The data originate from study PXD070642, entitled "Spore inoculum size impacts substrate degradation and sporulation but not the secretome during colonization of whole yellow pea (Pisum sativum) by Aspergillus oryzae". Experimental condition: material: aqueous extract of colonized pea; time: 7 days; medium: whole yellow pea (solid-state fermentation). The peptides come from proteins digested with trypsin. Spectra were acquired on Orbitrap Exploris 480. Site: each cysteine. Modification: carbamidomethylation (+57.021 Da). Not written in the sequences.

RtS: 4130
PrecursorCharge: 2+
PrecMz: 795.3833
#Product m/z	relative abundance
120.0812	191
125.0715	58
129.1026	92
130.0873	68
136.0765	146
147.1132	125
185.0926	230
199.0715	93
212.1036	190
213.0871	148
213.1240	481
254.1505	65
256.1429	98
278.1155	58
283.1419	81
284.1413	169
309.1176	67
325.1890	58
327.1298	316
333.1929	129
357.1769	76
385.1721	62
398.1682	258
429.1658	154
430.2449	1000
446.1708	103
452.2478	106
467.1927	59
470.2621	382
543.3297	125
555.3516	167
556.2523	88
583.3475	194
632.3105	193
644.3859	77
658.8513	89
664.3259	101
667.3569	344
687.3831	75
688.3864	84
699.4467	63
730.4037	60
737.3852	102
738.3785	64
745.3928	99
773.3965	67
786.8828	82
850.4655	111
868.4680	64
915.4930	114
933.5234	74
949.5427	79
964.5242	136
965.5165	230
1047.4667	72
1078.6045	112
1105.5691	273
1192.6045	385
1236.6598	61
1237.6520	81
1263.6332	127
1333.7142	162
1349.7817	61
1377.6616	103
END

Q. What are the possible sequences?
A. DPNASGDYNLLPWK (high)

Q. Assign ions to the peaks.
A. 430.2449 (y3), 1192.6045 (y10), 327.1298 (b3), 1105.5691 (y9), 398.1682 (b4), 185.0926 (a2), 212.1036 (int(PN)), 284.1413 (int(PW)), 213.0871 (b2), 136.0765 (imm Y), 333.1929 (y2), 1263.6332 (y11), 147.1132 (y1), 543.3297 (y4), 256.1429 (int(PW-CO)), 129.1026 (y1-H2O), 283.1419 (int(PNA)), 933.5234 (y7), 130.0873 (y1-NH3), 309.1176 (b3-H2O), 467.1927 (b5-H2O), 278.1155 (int(YN))

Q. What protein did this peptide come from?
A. Probable alpha-L-arabinofuranosidase axhA (axhA, Q2U7D2, Aspergillus oryzae), residues 307 to 320.